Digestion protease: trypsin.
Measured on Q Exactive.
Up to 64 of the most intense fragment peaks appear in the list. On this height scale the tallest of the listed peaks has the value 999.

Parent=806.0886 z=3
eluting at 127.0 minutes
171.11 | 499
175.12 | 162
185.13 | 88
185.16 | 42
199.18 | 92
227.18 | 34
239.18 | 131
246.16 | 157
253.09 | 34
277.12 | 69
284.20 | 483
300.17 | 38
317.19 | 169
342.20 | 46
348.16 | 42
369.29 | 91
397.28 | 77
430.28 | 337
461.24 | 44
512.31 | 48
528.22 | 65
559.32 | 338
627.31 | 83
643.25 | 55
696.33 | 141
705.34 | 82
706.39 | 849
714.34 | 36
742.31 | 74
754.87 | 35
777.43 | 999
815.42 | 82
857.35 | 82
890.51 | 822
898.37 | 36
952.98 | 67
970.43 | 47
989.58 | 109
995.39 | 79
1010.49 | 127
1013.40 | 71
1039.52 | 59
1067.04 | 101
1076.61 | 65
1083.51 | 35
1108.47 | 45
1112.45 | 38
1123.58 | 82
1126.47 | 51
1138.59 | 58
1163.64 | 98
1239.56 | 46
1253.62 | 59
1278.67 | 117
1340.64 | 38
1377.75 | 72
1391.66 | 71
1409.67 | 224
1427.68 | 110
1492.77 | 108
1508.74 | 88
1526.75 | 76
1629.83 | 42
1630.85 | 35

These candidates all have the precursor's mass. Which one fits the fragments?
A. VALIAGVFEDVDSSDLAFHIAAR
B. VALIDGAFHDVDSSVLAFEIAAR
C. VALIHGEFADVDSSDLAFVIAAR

Answer: B
b and y ions matched: 10 for A, 32 for B and 10 for C.

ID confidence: 0.99
Ion assignments: 171.11 is b2; 175.12 is y1; 185.13 is int. AL; 199.18 is int. LI-CO; 227.18 is int. LI; 246.16 is y2; 253.09 is int. HD; 277.12 is int. FE; 284.20 is b3; 300.17 is y3-NH3; 317.19 is y3; 342.20 is int. LID; 348.16 is int. AFE; 369.29 is a4; 397.28 is b4; 430.28 is y4; 461.24 is int. LAFE; 512.31 is b5; 559.32 is y5; 627.31 is b12^2+; 705.34 is b14-H2O^2+; 706.39 is y6; 714.34 is b14^2+; 754.87 is b15-H2O^2+; 777.43 is y7; 815.42 is y15^2+; 890.51 is y8; 952.98 is y18^2+; 989.58 is y9; 1010.49 is y19^2+; 1039.52 is b10; 1067.04 is y20^2+; 1076.61 is y10; 1123.58 is y21^2+; 1138.59 is b11; 1163.64 is y11; 1253.62 is b12; 1278.67 is y12; 1340.64 is b13; 1377.75 is y13; 1409.67 is b14-H2O; 1427.68 is b14; 1492.77 is y14; 1508.74 is b15-H2O; 1526.75 is b15; 1629.83 is y15